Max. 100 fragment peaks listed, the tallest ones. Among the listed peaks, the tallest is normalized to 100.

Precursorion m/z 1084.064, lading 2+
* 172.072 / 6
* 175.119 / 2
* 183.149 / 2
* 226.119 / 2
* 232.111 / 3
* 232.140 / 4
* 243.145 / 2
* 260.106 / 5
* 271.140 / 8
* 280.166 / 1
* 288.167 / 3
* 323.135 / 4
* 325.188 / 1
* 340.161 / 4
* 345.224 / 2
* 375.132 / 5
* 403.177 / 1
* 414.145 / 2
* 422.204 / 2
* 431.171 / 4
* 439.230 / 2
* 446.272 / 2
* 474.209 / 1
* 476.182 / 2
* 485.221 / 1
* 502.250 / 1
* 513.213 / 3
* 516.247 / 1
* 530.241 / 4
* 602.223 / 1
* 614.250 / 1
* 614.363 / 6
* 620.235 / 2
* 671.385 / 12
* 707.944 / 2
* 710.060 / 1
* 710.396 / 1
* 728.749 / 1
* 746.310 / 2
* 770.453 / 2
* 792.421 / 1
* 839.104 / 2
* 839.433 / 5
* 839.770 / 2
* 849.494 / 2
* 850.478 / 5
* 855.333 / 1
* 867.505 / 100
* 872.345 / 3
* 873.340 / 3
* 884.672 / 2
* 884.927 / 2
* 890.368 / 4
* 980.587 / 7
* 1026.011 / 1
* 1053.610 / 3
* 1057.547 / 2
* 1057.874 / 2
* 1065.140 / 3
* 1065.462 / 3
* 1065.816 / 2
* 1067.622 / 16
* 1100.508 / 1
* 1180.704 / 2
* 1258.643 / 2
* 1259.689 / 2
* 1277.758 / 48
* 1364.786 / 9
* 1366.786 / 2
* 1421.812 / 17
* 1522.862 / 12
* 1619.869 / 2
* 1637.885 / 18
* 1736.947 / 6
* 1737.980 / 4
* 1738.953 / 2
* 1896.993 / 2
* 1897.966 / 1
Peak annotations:
175.119: y1+ +R
232.140: y2+ +G
345.224: y3+ +L
446.272: y4+ +T
614.363: y6+ +PA
671.385: y7+ +G
770.453: y8+ +V
867.505: y9+ +P
980.587: y10+ +I
1067.622: y11+ +S
1180.704: y12+ +I
1277.758: y13+ +P
1364.786: y14+ +S
1421.812: y15+ +G
1522.862: y16+ +T
1637.885: y17+ +D
1736.947: y18+ +V
1896.993: y19+ +C(+57.02)
172.072: b2+ +GN
271.140: b3+ +V
431.171: b4+ +C(+57.02)
530.241: b5+ +V
746.310: b7+ +DT
890.368: b9+ +GS
1100.508: b11+ +PI
849.494: y9-H2O+
850.478: y9-NH3+
1619.869: y17-H2O+
414.145: b4-NH3+
513.213: b5-NH3+
873.340: b9-NH3+
243.145: a3+
403.177: a4+
226.119: internal GPA
232.111: internal VC(+57.02)-CO
260.106: internal VC(+57.02)
325.188: internal VGPA
375.132: internal C(+57.02)VD
476.182: internal C(+57.02)VDT
Candidates, best first:
#1 GNVC(+57.02)VDTGSPISIPVGPATLGR | 0.99
Elemental formula: C92H155N27O31S; Theoretical neutral mass: 2166.1103 Da; Explained intensity: 81%; Cleavages seen: 19 of 21; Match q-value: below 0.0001; Protein: ATP synthase subunit beta (DPMN_063231, A0A9D4HJY7); Protein positions: 117-138; Precursor neutral mass: 2166.113 Da; Order not fixed by the main ion series: G1-N2, P17-A18

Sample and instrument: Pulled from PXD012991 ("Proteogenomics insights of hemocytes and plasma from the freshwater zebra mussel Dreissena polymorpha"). Sampled organism(s): Dreissena polymorpha. Proteins run briefly into SDS-PAGE, excised as a single band, trypsin digested; peptides analysed by LC-MS/MS on a Q Exactive HF. Proteins were digested with trypsin.